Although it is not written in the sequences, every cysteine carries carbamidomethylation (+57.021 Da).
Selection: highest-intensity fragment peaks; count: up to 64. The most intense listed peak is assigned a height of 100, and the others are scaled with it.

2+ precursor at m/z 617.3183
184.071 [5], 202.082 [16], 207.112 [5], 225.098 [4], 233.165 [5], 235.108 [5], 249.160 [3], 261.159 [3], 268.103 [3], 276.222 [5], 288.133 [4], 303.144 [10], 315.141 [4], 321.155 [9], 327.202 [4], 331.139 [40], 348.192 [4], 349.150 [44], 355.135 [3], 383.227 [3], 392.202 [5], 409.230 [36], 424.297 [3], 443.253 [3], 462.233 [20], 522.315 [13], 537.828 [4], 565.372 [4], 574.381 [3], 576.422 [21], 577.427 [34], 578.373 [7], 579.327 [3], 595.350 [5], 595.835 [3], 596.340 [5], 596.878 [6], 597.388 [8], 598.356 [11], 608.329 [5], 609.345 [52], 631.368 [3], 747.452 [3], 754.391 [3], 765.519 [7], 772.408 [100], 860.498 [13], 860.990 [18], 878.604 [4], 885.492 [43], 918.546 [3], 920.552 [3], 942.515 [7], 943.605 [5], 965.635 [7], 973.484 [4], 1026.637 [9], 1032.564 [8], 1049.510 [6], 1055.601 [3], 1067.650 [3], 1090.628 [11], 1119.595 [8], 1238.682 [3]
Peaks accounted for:
409.230: y3
522.315: y4
609.345: y5
772.408: y6
885.492: y7
443.253: y7++
1032.564: y8
1119.595: y9
202.082: b2
349.150: b3
462.233: b4
392.202: y3-NH3
754.391: y6-H2O
184.071: b2-H2O
331.139: b3-H2O
321.155: a3
207.112: internal-SF-CO
233.165: internal-FL-CO
235.108: internal-SF
261.159: internal-FL
348.192: internal-SFL
Leading candidate: [Carbamyl]-ASFLYSLPHR
Estimated confidence: 90%
PTMs: carbamylation on the N-terminus
Molecular formula: C57H84N16O15
Theoretical neutral mass: 1232.6302 Da
Explained intensity: 61%
Bonds covered: 7 of 9
Protein match: DNA damage-binding protein 2 (DDB2, Q92466)
Residues: 279-288
Organism: Homo sapiens
Stretches of unproven order: P8-R10

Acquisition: The biological material was derived from Homo sapiens. Sample conditions: strain: BT-474; material: cultured breast cancer cells; extract: full proteome, hydrophilic strong anion exchange fractionation; fraction: 3. The peptides come from proteins digested with trypsin. Tandem mass spectra were obtained by HCD.